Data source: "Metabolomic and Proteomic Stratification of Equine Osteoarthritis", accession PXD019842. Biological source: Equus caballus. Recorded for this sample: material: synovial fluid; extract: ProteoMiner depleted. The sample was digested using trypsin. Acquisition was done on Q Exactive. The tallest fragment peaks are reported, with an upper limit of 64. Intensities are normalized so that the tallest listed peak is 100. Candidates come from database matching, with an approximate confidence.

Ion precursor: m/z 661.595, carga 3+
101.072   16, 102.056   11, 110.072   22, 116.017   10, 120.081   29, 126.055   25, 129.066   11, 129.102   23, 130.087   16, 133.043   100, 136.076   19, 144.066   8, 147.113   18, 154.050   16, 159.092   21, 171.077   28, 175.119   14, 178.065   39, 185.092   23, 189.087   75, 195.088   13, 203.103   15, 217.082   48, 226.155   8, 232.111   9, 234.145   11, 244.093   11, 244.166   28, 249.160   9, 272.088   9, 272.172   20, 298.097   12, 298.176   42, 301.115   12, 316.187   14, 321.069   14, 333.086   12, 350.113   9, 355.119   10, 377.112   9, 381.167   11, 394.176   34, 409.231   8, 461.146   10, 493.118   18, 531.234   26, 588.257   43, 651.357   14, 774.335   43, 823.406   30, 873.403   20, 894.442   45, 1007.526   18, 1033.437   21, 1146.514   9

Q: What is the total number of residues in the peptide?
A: Its length is 16 residues.

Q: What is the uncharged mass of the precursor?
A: By the relation M = (m/z − 1.00728) × 3, M is 1981.763 Da.

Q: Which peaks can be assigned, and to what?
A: y1 +K (147.113), y2 +S (234.145), y3 +C[Carbamidomethyl] (394.176), y4 +H (531.234), y5 +G (588.257), y6 +W (774.335), y7 +V (873.403), y8 +C[Carbamidomethyl] (1033.437), y9 +L (1146.514), b2 +SE (217.082), b3 +C[Carbamidomethyl] (377.112), y1-H2O (129.102), y1-NH3 (130.087), a2 (189.087), int. GDQ (301.115), int. C[Carbamidomethyl]GD (333.086), int. GHC[Carbamidomethyl] (355.119), int. WGH (381.167), int. C[Carbamidomethyl]GDQ (461.146), int. C[Carbamidomethyl]C[Carbamidomethyl]GD (493.118), imm. Q (101.072), imm. E (102.056), imm. H (110.072), imm. C(cam) (133.043), imm. W (159.092)

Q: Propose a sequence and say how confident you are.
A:
  SEC[Carbamidomethyl]C[Carbamidomethyl]GDQLC[Carbamidomethyl]VWGHC[Carbamidomethyl]SK - 0.99

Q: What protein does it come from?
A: Dickkopf-related protein 3 (DKK3, F6WE78), residues 300 to 315.

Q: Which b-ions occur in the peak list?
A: b2 and b3.

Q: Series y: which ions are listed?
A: y1, y2, y3, y4, y5, y6, y7, y8 and y9.